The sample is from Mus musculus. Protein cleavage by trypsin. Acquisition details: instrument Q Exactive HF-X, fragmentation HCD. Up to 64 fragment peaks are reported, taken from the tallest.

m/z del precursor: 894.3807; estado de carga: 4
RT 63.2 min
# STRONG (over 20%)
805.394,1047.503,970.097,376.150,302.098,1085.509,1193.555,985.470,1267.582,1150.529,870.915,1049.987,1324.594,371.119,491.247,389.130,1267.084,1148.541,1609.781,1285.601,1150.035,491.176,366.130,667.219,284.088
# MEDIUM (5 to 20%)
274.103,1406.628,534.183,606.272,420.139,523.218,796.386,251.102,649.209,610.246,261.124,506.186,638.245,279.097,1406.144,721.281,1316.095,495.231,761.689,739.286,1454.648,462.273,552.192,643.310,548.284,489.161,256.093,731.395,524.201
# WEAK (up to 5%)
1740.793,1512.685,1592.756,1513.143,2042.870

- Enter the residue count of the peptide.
  Number of residues: 31.

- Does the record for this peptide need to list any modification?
  No, none.

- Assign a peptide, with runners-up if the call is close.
  DGESYDPYDFSEAETQMPQVHTPKTDDSQEK [99%]

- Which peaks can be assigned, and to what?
  y14++ (805.39), y9 (1047.50), y25+++ (970.10), YDP internal (376.15), b3 (302.10), y19++ (1085.51), y21++ (1193.56), y17++ (985.47), y11-H2O (1267.58), y20++ isotope (1150.53), y15++ (870.92), y18++ (1049.99), y23++ (1324.59), b4-H2O (371.12), y4 (491.25), b4 (389.13), y22++ (1267.08), y10 (1148.54), y14 (1609.78), y11 (1285.60), y20++ (1150.04), DPYD internal (491.18), SYD internal (366.13), b6 (667.22), b3-H2O (284.09), a3 (274.10), b5-H2O (534.18), y5 (606.27), PYDF internal (523.22), y14-H2O++ (796.39), SY internal (251.10), b6-H2O (649.21), PYDFS internal (610.25), PY internal (261.12), YD internal (279.10), y24++ (1406.14), y23-NH3++ (1316.10), y25++ (1454.65), b5 (552.19), y11++ (643.31), a5 (524.20), y14-NH3 (1592.76)

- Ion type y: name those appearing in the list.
  y4, y5, y9, y10, y11, y14, y15, y17, y18, y19, y20, y21, y22, y23, y24 and y25.